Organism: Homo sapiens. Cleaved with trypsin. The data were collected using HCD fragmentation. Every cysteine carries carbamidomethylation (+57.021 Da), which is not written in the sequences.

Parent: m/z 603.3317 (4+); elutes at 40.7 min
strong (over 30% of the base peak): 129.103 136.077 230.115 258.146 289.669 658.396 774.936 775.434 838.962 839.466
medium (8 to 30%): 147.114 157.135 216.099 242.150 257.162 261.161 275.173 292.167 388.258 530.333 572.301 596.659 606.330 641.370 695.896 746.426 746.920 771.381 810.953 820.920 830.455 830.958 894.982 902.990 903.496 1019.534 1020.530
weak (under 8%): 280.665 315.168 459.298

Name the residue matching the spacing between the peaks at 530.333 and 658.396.
That is a gap of 128.063, so it matches glutamine (Q) (residue mass 128.059).

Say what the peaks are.
y1-H2O: 129.103
imm Y: 136.077
y1: 147.114
internal-QS: 216.099
internal-AGT: 230.115
internal-LQ: 242.150
y5-NH3^2+: 257.162
y2-NH3: 258.146
y2: 275.173
b2: 292.167
internal-QSV: 315.168
y3: 388.258
y4: 459.298
y5: 530.333
b5: 606.330
y6-NH3: 641.370
y6: 658.396
y12^2+: 695.896
y13^2+: 746.426
y14^2+: 774.936
y14^2+ M+1: 775.434
y16-NH3^2+: 830.455
y16-NH3^2+ M+1: 830.958
y16^2+: 838.962
y16^2+ M+1: 839.466
y17^2+: 902.990
b10: 1020.530

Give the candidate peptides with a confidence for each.
YKQSVQGAGTSYRNVLQAAIQK, probability 99%

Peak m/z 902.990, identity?
m/z 902.990 corresponds to y17^2+, i.e. the last 17 residues (QGAGTSYRNVLQAAIQK), charge 2+.